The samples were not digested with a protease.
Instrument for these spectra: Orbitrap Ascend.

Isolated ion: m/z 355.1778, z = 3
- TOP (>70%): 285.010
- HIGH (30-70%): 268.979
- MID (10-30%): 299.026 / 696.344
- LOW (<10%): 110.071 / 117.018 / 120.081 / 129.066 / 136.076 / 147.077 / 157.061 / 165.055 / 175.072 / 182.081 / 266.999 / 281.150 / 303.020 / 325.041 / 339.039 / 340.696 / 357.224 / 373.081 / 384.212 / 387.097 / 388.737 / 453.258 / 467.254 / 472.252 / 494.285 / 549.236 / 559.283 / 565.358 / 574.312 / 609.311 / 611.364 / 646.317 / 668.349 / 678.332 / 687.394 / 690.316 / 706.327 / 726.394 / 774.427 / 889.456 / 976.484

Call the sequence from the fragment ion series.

Since the precursor at m/z 355.1778 has charge 3+, its neutral mass is 1062.512 Da.

y fragments, read from the C-terminus, starting with one water and one proton (19.018):
y1 182.081: +163.063 = Y
y2 281.150: +99.069 = V
y4 574.312: +293.162 = a gap consistent with H + R
y5 687.394: +113.082 = L/I
y6 774.427: +87.033 = S
y7 889.456: +115.029 = D
y8 976.484: +87.028 = S
Spacing between the final y ion and MH+: 87.03 = S

b series (read from the N-terminus; start 1.007, a proton):
b2 175.072: +174.065 = a gap consistent with A + C, or S + S
b(n) 646.317: +471.245 = a gap, left open
Whole peptide (MH+, less water) minus the last b ion: 399.19 = a gap, left open

The complement of y 574.312 lies 156.10 from b 646.317: R
The complement of y 281.150 lies 137.06 from b 646.317: H

Sequence matched: SSDSLRHVY (theoretical mass 1062.509 Da). The ladders do not distinguish L from I.

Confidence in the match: very strong
Assigned peaks:
110.07: immonium H
136.08: immonium Y
147.08: a2+
157.06: b2-H2O+
175.07: b2+
182.08: y1+
281.15: y2+
574.31: y4+
646.32: b6+
687.39: y5+
774.43: y6+
889.46: y7+
976.48: y8+